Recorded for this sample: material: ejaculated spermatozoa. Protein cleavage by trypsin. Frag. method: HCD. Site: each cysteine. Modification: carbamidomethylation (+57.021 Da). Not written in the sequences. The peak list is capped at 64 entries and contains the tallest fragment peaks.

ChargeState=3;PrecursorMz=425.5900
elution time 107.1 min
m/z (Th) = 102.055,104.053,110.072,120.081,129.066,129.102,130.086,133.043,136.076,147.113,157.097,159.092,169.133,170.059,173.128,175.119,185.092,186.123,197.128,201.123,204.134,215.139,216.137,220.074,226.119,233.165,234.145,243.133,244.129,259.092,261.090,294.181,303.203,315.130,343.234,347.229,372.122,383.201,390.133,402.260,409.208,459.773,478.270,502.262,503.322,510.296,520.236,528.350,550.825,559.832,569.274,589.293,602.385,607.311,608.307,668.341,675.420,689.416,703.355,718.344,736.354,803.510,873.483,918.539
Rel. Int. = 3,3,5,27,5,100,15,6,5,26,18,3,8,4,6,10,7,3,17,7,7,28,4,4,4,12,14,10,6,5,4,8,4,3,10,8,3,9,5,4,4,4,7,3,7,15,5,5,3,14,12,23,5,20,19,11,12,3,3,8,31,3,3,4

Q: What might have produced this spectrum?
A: {"GVVTDKFGKPVK": "90%"}

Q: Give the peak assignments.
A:
- y1, 147.113
- y3, 343.234
- y5, 528.350
- y6, 675.420
- y7, 803.510
- y7++, 402.260
- y8, 918.539
- y8++, 459.773
- y9++, 510.296
- y10++, 559.832
- b2, 157.097
- y1-NH3, 130.086
- y10-H2O++, 550.825
- a2, 129.102
- immonium F, 120.081

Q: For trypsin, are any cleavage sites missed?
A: Count: 1. Location: after K6.

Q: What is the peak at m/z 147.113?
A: m/z 147.113 is labelled y1, which refers to the last residue (K), charge 1+.